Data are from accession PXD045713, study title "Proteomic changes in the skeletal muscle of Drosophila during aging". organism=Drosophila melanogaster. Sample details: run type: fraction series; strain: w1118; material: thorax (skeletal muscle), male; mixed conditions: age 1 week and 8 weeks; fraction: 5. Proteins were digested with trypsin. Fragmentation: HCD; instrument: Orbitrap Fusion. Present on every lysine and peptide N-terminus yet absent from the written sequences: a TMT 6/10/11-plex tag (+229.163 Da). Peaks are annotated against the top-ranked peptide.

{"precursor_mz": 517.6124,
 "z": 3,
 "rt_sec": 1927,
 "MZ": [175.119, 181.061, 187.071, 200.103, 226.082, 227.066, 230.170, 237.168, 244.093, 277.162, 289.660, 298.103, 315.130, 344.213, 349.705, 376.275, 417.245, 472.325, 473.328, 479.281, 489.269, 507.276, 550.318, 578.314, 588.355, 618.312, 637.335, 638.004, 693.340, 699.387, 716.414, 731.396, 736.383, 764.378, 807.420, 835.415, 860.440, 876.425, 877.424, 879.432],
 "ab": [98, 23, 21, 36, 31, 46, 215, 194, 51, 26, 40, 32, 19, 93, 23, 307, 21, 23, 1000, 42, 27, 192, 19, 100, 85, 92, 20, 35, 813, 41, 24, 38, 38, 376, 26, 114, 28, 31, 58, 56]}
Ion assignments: 376.28 y1 | 473.33 y2 | 237.17 y2++ | 588.36 y3 | 716.41 y4 | 344.21 b1 | 507.28 b2 | 578.31 b3 | 693.34 b4 | 764.38 b5 | 835.42 b6 | 699.39 y4-NH3 | 349.71 y4-H2O++ | 489.27 b2-H2O | 479.28 a2 | 550.32 a3 | 736.38 a5 | 807.42 a6 | 187.07 internal-AD | 200.10 internal-AQ | 244.09 internal-QD | 315.13 internal-AQD | 230.17 intact tag
What it could be:
1) NYADAAQDPK [high]
PTMs: only the fixed ones; Formula: C62[13C]8H109N15[15N]2O22; Monoisotopic mass: 1549.8142 Da; Precursor mass error: +0.7 ppm; Cleavages seen: 9 of 9; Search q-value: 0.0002; Measured neutral mass: 1549.815 Da